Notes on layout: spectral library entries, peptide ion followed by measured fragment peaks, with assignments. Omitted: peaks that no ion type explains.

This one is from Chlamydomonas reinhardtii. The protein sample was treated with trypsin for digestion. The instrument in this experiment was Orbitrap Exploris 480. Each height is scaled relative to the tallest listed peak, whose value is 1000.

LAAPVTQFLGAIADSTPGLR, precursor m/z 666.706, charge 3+
155.082;30 (internal-PG),157.134;171 (a2),169.134;69 (internal-PV-CO)
175.119;111 (y1),185.129;277 (b2),197.129;49 (internal-PV)
221.643;36 (y4++),230.114;38 (internal-TQ),242.150;45 (internal-LGA)
256.166;74 (b3),268.167;52 (internal-APV),280.166;46 (internal-PVT-H2O)
298.176;41 (internal-PVT),300.156;42 (internal-IAD),345.225;27 (y3)
377.183;31 (internal-TQF),389.219;27 (internal-QFL),425.251;153 (y4-NH3)
426.233;95 (internal-PVTQ),442.278;412 (y4),452.287;51 (b5)
543.326;137 (y5),630.358;522 (y6),663.384;32 (b7-H2O)
681.395;123 (b7),686.388;71 (internal-PVTQFL),727.374;48 (y7-H2O)
745.385;719 (y7),798.412;71 (y8-H2O),814.447;154 (y16-H2O++)
816.422;1000 (y8),828.462;196 (b8),911.499;25 (y9-H2O)
929.508;202 (y9),941.548;26 (b9),998.569;176 (b10)
1000.547;64 (y10),1039.560;30 (y11-H2O),1052.585;27 (b11-NH3)
1057.564;362 (y11),1069.604;139 (b11),1170.657;61 (y12)
1317.714;45 (y13)
ID confidence: very strong

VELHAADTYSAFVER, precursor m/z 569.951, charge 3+
158.093;173 (y1-NH3),175.120;1000 (y1),201.124;177 (a2)
229.120;127 (b2),240.135;186 (b4++),304.163;178 (y2)
403.231;315 (y3),550.301;766 (b5),708.368;844 (y6)
819.410;197 (b8-H2O),837.414;297 (b8)
ID confidence: very strong

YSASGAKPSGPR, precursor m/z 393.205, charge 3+
136.076;1000 (Y immonium),158.093;70 (y1-NH3),175.120;563 (y1)
216.099;44 (internal-ASG),223.109;117 (a2),233.093;51 (b2-H2O)
329.193;40 (y3),385.221;73 (y8++),416.226;72 (y4)
428.736;193 (y9++),464.254;148 (y10++),507.769;189 (y11++)
513.279;758 (y5),641.376;82 (y6),712.416;40 (y7)
769.435;103 (y8),856.469;117 (y9)
ID confidence: very strong

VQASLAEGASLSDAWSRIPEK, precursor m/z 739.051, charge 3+
173.129;114 (internal-SL-CO),201.124;105 (internal-SL),211.108;395 (b2-NH3)
228.135;1000 (b2),254.150;257 (internal-ASL-H2O),258.109;128 (internal-AEG)
272.161;132 (internal-ASL),299.172;240 (b3),355.197;111 (y3-H2O)
373.208;591 (y3),729.429;244 (y6),758.892;339 (y14++)
823.414;319 (y15++),850.413;111 (y16-NH3++),858.933;602 (y16++)
958.990;383 (y18++),985.501;97 (y19-H2O++),986.544;339 (y8)
994.509;776 (y19++),1050.022;121 (y20-NH3++),1101.571;186 (y9)
1188.601;552 (y10),1301.687;213 (y11),1388.718;388 (y12)
1459.753;93 (y13),1516.777;380 (y14),1645.823;171 (y15)
ID confidence: very strong

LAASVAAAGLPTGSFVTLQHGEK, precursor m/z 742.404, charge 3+
157.134;317 (a2),171.113;102 (internal-VA),185.129;483 (b2)
200.103;131 (internal-AAG),211.145;127 (internal-LP),256.166;128 (b3)
258.145;104 (y2-H2O),271.140;133 (internal-AAAG),313.187;110 (internal-VAAA)
325.187;167 (b4-H2O),329.183;79 (internal-AASV),333.177;76 (y3)
424.256;126 (b5-H2O),470.236;158 (y4),495.295;73 (b6-H2O)
598.295;83 (y5),691.856;94 (y13-H2O++),700.863;686 (y13++)
711.382;112 (y6),812.428;306 (y7),856.955;79 (y17++)
892.475;86 (y18++),911.496;197 (y8),1058.564;138 (y9)
1145.594;98 (y10),1202.620;210 (y11),1303.672;150 (y12)
1382.715;107 (y13-H2O),1400.720;1000 (y13)
ID confidence: very strong

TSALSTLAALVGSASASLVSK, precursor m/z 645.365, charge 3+
161.093;159 (a2),171.077;217 (b2-H2O),185.129;75 (internal-AL)
185.165;73 (internal-LV-CO),189.088;225 (b2),201.124;73 (internal-LS)
213.160;97 (internal-LV),234.145;262 (y2),242.114;348 (b3-H2O)
260.125;135 (b3),333.214;180 (y3),373.208;224 (b4)
446.297;81 (y4),533.330;182 (y5),543.277;83 (b6-H2O)
604.367;152 (y6),674.372;107 (b7),691.399;388 (y7)
727.406;163 (b8-H2O),745.411;183 (b8),762.435;159 (y8)
798.435;340 (b9-H2O),816.448;236 (b9),849.468;238 (y9)
888.487;104 (y10-H2O),906.490;909 (y10),907.494;1000 (y10 M+1)
1005.568;215 (y11)
ID confidence: very strong